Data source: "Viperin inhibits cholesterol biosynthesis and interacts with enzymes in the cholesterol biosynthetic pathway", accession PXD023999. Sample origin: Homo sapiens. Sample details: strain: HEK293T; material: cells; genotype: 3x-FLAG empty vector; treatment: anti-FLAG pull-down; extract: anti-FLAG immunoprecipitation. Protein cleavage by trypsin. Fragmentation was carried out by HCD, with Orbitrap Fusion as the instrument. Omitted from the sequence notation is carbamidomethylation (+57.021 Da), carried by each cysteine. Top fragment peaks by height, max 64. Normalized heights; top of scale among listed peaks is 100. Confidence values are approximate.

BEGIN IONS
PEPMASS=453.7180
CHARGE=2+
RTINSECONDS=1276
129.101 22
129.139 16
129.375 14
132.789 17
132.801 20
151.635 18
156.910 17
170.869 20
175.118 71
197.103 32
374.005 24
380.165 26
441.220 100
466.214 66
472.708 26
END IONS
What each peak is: y1 +R 175.118, y3 +HE 441.220, b4 466.214, b2-NH3 197.103
Peptide candidates:
1) GRHDHER | 0.55
Precursor neutral mass: 905.421 Da